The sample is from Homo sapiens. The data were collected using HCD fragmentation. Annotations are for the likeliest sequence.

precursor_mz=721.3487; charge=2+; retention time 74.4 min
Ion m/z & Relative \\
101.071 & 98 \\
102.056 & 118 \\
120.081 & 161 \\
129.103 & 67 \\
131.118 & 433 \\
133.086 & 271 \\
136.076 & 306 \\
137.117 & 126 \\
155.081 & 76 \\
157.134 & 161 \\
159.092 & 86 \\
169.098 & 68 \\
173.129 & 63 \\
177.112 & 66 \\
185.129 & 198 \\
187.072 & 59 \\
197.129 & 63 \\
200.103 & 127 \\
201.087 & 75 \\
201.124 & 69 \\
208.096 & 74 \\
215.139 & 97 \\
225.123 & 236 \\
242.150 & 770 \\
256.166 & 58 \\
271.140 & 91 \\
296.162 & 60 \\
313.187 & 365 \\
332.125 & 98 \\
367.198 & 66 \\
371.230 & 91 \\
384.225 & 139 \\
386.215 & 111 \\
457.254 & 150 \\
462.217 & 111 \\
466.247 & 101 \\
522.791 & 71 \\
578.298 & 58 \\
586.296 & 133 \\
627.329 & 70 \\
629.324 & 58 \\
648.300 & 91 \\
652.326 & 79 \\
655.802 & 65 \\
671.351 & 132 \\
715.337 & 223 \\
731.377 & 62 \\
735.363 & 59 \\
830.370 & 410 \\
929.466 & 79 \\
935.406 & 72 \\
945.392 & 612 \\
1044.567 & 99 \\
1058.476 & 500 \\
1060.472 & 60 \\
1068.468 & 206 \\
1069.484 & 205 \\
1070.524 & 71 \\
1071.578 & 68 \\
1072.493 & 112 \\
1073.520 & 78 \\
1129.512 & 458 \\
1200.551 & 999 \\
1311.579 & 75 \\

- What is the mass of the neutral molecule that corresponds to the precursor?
  1440.683 Da, obtained as 2 × (m/z − 1.00728).

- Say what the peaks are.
  immonium Q 101.071
immonium E 102.056
internal AL-CO 157.134
internal AL 185.129
internal QA 200.103
internal EA 201.087
b2-NH3+ 225.123
b2+ 242.150
internal AAL 256.166
internal QAA 271.140
b3-NH3+ 296.162
b3+ 313.187
b4-NH3+ 367.198
b4+ 384.225
y4+ 386.215
y5+ 457.254
y6+ 586.296
y13-H2O++ 655.802
y7+ 715.337
y8+ 830.370
y9+ 945.392
y10+ 1058.476
y11+ 1129.512
y12+ 1200.551
y13-NH3+ 1311.579

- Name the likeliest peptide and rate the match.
  LQAALDDEEAGGRP
Conf.: almost certain